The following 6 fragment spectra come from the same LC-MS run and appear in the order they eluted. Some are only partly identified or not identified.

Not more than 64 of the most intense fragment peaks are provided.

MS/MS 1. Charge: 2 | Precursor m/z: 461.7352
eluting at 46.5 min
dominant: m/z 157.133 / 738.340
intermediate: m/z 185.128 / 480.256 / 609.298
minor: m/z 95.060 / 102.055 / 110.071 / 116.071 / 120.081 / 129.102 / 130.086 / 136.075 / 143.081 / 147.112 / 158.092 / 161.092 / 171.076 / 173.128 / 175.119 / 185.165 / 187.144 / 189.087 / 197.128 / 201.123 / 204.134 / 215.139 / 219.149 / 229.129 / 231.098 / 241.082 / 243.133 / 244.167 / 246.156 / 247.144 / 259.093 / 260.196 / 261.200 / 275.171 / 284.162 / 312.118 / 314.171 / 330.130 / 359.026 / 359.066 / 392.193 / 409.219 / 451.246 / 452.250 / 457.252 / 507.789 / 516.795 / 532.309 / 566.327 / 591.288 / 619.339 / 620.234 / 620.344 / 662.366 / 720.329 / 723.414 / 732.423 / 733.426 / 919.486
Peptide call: AIEEAYAR
Confidence: 95%
Error: +0.3 ppm
Share of listed intensity explained: 68%
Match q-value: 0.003
Taxon: [Clostridium] asparagiforme
Residues whose order the peaks leave open: A1-I2
Marked peaks: imm E (102.055), imm Y (136.075), a2 (157.133), y1-NH3 (158.092), y1 (175.119), b2 (185.128), internal IE-CO (215.139), y2-NH3 (229.129), internal EE-CO (231.098), internal EE-H2O (241.082), internal IE (243.133), y2 (246.156), internal EE (259.093), internal EEA-H2O (312.118), b3 (314.171), internal EEA (330.130), y3-NH3 (392.193), y3 (409.219), y4 (480.256), y5-H2O (591.288), y5 (609.298), y6-H2O (720.329), y6 (738.340)

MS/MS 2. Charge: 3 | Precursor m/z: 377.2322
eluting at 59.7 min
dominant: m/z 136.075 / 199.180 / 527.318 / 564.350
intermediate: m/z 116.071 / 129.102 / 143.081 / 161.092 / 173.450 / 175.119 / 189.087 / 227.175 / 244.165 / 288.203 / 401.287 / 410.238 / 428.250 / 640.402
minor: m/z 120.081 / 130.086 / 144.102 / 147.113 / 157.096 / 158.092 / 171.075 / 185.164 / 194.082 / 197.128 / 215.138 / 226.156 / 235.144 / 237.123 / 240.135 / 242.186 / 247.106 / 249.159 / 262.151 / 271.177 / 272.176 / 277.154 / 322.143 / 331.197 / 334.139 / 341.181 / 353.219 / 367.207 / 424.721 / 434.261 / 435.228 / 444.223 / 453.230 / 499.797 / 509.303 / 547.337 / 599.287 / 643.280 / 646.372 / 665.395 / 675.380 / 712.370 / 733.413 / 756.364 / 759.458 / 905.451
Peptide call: unidentified

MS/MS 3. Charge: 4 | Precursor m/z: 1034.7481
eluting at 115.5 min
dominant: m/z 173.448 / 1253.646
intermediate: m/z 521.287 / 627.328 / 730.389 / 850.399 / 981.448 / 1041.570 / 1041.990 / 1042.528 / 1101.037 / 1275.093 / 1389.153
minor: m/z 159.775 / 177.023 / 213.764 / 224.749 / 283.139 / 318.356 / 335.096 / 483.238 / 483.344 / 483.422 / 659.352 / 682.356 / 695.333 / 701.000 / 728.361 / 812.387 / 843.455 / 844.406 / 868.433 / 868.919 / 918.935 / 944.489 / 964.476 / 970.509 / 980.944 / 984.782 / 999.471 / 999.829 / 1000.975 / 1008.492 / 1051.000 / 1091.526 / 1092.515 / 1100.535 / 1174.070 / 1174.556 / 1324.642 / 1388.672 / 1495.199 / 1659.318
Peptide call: none found

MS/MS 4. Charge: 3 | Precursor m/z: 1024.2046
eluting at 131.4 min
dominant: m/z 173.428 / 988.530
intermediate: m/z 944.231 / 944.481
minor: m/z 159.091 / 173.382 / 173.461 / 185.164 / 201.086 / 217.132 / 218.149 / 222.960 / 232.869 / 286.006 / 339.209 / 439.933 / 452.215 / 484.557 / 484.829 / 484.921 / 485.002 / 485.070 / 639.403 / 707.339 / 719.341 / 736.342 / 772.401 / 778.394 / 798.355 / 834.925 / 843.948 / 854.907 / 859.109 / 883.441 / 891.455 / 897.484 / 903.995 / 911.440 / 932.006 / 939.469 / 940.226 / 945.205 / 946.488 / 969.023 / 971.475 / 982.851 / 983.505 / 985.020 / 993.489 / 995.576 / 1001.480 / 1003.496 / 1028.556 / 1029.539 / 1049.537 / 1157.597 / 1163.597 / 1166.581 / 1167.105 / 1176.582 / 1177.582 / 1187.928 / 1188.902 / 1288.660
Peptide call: no reliable match

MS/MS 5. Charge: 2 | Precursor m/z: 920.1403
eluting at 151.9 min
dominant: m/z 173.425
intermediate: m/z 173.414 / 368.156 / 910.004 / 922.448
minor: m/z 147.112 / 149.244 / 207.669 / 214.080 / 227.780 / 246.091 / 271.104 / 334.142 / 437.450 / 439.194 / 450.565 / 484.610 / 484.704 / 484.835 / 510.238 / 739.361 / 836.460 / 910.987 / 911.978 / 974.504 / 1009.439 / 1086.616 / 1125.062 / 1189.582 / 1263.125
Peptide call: none found

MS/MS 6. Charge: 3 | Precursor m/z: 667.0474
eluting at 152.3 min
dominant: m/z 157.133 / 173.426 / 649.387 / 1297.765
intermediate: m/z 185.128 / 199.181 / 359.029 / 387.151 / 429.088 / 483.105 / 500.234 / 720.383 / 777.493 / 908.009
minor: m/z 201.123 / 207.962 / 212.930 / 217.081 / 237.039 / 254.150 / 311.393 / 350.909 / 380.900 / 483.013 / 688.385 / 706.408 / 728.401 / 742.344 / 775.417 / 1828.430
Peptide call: ALSETSIPYFITFLIRK
Confidence: 60%
Marked peaks: a2 (157.133), b2 (185.128), internal LS (201.123), internal SE (217.081), b3-H2O (254.150), y10^2 (649.387), y6 (777.493), y15^2 (908.009), y10 (1297.765)

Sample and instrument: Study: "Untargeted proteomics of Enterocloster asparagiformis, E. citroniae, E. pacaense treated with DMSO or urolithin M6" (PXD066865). Sample details: material: cell lysate; treatment: vehicle (DMSO); time: 4 h. Protease: trypsin. Instrument of acquisition: Orbitrap Fusion.